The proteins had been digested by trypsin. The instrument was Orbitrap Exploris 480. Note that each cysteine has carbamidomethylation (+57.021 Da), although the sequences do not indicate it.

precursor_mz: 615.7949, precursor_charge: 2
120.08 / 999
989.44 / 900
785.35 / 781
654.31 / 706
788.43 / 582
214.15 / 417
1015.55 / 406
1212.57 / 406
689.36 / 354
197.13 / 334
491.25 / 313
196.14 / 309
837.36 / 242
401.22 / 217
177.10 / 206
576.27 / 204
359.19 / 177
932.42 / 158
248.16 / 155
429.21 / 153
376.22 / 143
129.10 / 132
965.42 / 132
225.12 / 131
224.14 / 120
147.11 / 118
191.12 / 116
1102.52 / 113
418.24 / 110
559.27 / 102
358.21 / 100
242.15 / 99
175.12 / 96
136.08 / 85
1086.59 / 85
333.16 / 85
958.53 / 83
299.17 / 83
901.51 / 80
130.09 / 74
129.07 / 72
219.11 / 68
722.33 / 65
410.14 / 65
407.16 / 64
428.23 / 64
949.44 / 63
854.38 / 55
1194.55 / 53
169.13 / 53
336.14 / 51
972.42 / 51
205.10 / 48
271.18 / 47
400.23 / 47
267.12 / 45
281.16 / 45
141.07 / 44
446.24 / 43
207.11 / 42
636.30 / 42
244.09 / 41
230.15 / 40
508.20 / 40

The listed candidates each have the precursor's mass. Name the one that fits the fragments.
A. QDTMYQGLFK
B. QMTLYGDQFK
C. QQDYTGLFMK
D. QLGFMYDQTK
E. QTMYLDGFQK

The answer is QLGFMYDQTK, option D.

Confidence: 0.99
Marked peaks: 120.08 is immonium F; 129.10 is y1-H2O; 130.09 is y1-NH3; 136.08 is immonium Y; 147.11 is y1; 177.10 is internal GF-CO; 205.10 is internal GF; 214.15 is a2; 224.14 is b2-H2O; 225.12 is b2-NH3; 230.15 is y2-H2O; 242.15 is b2; 244.09 is internal DQ; 248.16 is y2; 271.18 is a3; 281.16 is b3-H2O; 299.17 is b3; 336.14 is internal GFM; 358.21 is y3-H2O; 359.19 is y3-NH3; 376.22 is y3; 407.16 is internal YDQ; 410.14 is internal MYD; 418.24 is a4; 428.23 is b4-H2O; 429.21 is b4-NH3; 446.24 is b4; 491.25 is y4; 508.20 is internal YDQT; 559.27 is b5-H2O; 636.30 is y5-H2O; 654.31 is y5; 722.33 is b6-H2O; 785.35 is y6; 837.36 is b7-H2O; 932.42 is y7; 965.42 is b8-H2O; 972.42 is y8-NH3; 989.44 is y8; 1102.52 is y9